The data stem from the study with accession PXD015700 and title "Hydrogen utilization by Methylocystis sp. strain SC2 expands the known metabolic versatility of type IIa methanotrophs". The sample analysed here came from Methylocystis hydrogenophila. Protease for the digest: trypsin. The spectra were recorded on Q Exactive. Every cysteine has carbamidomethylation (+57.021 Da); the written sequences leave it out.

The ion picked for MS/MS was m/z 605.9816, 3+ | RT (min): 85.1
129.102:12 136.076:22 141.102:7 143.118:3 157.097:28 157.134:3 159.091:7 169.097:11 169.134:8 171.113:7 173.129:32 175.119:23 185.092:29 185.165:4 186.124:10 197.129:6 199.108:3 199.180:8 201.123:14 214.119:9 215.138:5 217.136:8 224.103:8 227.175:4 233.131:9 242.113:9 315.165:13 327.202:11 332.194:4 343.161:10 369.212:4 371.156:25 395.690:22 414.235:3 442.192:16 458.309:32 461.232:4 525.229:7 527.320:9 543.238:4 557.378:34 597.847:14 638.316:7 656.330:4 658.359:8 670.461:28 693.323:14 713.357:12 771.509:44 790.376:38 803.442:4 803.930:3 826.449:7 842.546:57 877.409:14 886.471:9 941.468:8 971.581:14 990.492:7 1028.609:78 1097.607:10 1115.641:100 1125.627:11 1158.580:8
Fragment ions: y3 332.194, y4 461.232, y6 693.323, y7 790.376, y7(2+) 395.690, y8 877.409, y9 990.492, y11 1158.580, b2 201.123, b3 315.165, b4 414.235, b5 527.320, b6 658.359, b8 826.449, y1-H2O 129.102, y2-H2O 186.124, a2 173.129
Likeliest peptide: TVNVLMPALSPTMEQGK
Confidence in the match: 0.99
Also possible: none close
Formula: C78H134N20O25S2
Calculated mass: 1814.9270 Da
Precursor mass error: -2.2 ppm
Bond coverage: 11 of 16
Order taken from the database: T1-V2, P7-A8, T12-M13, Q15-K17